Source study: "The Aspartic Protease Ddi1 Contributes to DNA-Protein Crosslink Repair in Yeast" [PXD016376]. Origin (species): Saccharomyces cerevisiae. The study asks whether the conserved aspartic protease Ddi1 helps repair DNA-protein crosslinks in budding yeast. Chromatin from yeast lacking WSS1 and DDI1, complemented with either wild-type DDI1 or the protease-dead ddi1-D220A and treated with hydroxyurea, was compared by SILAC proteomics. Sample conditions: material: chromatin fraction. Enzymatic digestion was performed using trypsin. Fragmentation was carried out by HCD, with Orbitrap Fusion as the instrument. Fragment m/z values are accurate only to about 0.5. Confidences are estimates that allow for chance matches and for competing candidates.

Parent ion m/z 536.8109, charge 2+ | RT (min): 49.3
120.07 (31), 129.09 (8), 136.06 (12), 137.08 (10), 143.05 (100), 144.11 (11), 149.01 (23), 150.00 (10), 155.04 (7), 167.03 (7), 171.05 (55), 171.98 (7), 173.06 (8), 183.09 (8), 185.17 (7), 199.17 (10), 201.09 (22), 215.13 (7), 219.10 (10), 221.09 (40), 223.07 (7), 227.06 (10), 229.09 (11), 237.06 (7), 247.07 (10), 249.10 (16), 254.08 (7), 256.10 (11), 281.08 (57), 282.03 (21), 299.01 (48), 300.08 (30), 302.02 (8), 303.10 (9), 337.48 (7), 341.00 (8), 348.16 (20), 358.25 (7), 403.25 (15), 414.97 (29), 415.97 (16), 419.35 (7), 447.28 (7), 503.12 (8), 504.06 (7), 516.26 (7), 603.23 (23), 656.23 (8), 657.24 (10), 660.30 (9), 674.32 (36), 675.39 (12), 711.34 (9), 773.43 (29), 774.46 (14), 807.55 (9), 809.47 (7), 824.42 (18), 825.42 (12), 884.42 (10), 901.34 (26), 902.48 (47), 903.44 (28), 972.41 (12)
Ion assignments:
y(1) +K(+8)	155.04
y(2) +T	256.10
y(3) +F	403.25
y(4) +L	516.26
y(5) +S	603.23
y(6) +A	674.32
y(7) +V	773.43
y(8) +E	902.48
b(2) +AV	171.05
y(6)-H2O	656.23
y(8)-H2O	884.42
a(2)	143.05
immonium F	120.07
y(6)+i	675.39
y(7)+i	774.46
y(8)+i	903.44
Best candidate: AVEVASLFTK(+8)
Assignment confidence: almost certain
Modified residues: a heavy SILAC label on K10
Chemical formula: C43[13C]6H81N9[15N]2O15
Theoretical neutral mass: 1071.6056 Da
Matched intensity: 39%
Cleavages seen: 8 of 9
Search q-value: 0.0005
Source protein: N-terminal acetyltransferase A complex subunit NAT1 (NAT1, P12945)
Protein positions: 471-480
Taxon: Saccharomyces cerevisiae
Measured neutral mass: 1071.607 Da
Order not shown by the fragments: A1-V2